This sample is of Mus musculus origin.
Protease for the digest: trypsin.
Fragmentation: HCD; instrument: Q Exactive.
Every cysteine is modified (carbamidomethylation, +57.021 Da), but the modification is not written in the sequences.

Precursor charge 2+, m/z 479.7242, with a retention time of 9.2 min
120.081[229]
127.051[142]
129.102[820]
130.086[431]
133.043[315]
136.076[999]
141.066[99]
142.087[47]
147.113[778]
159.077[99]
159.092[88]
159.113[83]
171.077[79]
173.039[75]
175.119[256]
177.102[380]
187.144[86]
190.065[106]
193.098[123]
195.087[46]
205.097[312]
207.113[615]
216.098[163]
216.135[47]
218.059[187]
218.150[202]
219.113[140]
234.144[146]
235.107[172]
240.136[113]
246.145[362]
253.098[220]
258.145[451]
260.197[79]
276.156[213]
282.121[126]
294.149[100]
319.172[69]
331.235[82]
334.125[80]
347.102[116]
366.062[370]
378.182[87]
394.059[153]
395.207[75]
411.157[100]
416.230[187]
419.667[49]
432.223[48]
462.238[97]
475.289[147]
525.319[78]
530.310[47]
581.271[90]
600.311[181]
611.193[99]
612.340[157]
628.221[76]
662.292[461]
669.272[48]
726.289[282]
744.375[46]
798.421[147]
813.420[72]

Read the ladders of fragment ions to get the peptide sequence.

The 2+ precursor ion, m/z 479.7242, has neutral mass 957.434 Da.

y series | from C-terminus | start H2O + H+ (19.018):
y1 147.113: +128.095 = K
y2 218.150: +71.037 = A
y3 331.235: +113.085 = L/I
y5 525.319: +194.084 = a gap that could be G + H
y6 612.340: +87.021 = S
y ion 798.421: +186.081 = a gap that could be W, or A + D, or E + G, or S + V
Intact peptide (MH+) less the final y ion: 160.02 = C(+57.02)

We read the b series from the N-terminus, starting from a proton (1.007):
b2 218.059: +217.052 = a gap that could be C(+57.02) + G
b3 347.102: +129.043 = E
b ion 628.221: +281.119 = a gap, left open
Between the last b ion and the whole peptide (MH+ - H2O): 312.21 = a mass that would fit R + R

Across the two ladders, b 218.059 to the complement of y 798.421: 57.03 = G

Combined: CGES(194.084 Da)LAK. These steps give only the mass of each gap. Leu and Ile weigh the same, so both are written L.

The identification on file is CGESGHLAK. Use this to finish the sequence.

194.084 = GH (calculated 194.080)
Calculated mass 957.434 Da; observed 957.434 Da.

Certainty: very strong, 99%
Fragment matches: 147.113 y1 | 218.150 y2 | 331.235 y3 | 525.319 y5 | 612.340 y6 | 798.421 y8 | 218.059 b2 | 347.102 b3 | 628.221 b6 | 129.102 y1-H2O | 130.086 y1-NH3 | 133.043 a1 | 190.065 a2 | 282.121 internal SGH | 395.207 internal SGHL